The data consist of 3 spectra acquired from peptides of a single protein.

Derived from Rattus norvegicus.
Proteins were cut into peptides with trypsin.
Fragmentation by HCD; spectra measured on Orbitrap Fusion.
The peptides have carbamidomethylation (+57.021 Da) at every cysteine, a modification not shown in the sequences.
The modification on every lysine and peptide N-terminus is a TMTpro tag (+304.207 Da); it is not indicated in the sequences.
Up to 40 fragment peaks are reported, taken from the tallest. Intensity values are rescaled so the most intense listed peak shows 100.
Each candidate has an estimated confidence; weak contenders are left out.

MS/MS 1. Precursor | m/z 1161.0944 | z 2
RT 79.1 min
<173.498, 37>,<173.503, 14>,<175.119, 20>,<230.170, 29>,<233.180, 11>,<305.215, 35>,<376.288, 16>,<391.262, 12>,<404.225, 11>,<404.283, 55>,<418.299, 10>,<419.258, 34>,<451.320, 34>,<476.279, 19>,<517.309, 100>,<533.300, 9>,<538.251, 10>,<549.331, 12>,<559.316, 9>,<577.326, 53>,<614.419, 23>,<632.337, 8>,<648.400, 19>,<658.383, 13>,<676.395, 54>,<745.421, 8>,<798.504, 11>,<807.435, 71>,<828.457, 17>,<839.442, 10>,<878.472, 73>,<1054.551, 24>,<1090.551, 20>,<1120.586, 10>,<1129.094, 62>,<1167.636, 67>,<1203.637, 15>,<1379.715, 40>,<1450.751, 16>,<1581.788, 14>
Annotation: 175.119 y1 | 305.215 whole tag | 391.262 a1 | 404.225 y4 | 419.258 b1 | 476.279 b2 | 517.309 y5 | 549.331 a3 | 559.316 b3-H2O | 577.326 b3 | 632.337 y6 | 648.400 a4 | 658.383 b4-H2O | 676.395 b4 | 745.421 y7 | 807.435 b5 | 828.457 y8-CH4SO | 878.472 b6 | 1054.551 y10-CH4SO | 1090.551 b8 | 1129.094 precursor-CH4SO 2+ | 1167.636 y11-CH4SO | 1203.637 b9 | 1379.715 y13-CH4SO | 1450.751 y14-CH4SO | 1581.788 y15-CH4SO
Possible sequences:
  NGTVMAPDLPEM[+15.9949]LDLAGTR | high, 99%

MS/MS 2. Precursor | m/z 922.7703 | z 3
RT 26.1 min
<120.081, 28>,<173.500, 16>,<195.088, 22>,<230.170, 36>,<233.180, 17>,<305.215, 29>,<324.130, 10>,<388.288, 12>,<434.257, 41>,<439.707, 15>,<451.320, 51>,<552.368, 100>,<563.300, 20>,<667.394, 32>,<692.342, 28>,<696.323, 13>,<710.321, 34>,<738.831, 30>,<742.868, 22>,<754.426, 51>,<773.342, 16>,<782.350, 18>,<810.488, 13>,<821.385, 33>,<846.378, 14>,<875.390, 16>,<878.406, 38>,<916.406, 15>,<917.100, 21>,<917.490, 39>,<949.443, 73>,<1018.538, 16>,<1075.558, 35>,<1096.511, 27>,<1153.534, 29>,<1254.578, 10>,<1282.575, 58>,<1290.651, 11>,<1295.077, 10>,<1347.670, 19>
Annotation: 120.081 imm F | 195.088 int HG | 305.215 whole tag | 324.130 int GEH | 434.257 b1 | 451.320 y1 | 552.368 y2 | 563.300 b2 | 667.394 y3 | 692.342 b3 | 710.321 b10 2+ | 738.831 b11 2+ | 742.868 y11 2+ | 754.426 y4 | 773.342 b12-H2O 2+ | 782.350 b12 2+ | 821.385 b4 | 846.378 b13 2+ | 878.406 b5 | 916.406 b15-H2O 2+ | 917.100 precursor-NH3 3+ | 917.490 y5 | 949.443 b6 | 1018.538 y6 | 1075.558 y7 | 1096.511 b7 | 1153.534 b8 | 1254.578 a9 | 1282.575 b9 | 1290.651 y9 | 1347.670 y10
Possible sequences:
  EEEEGAFGEHGSQGTYSDTK | high, 99%

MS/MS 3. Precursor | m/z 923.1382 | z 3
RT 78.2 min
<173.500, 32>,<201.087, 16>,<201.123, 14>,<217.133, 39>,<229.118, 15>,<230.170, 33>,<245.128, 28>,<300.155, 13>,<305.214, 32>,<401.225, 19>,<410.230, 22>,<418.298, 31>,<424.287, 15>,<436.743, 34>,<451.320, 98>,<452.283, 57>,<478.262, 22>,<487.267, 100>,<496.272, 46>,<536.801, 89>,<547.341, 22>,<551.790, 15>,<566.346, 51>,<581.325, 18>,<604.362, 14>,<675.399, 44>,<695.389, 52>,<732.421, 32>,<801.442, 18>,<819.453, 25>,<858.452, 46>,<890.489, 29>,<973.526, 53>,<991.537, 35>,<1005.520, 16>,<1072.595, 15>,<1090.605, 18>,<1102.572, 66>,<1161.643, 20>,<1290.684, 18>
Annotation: 201.087 int AE | 201.123 int TV | 217.133 int PF-CO | 229.118 int EV | 245.128 int PF | 300.155 int VAE | 305.214 whole tag | 418.298 b1 | 451.320 y1 | 547.341 b2 | 551.790 y6 2+ | 566.346 y2 | 604.362 b3 | 675.399 b4 | 695.389 y3 | 732.421 b5 | 801.442 b6-H2O | 819.453 b6 | 858.452 y4 | 890.489 b7 | 973.526 b8-H2O | 991.537 b8 | 1005.520 y5 | 1072.595 b9-H2O | 1090.605 b9 | 1102.572 y6 | 1161.643 b10 | 1290.684 b11
Possible sequences:
  LEGAGSATVAEVEM[+15.9949]PFYEDK | high, 99%

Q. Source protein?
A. Microtubule-associated protein 2 (Map2, P15146).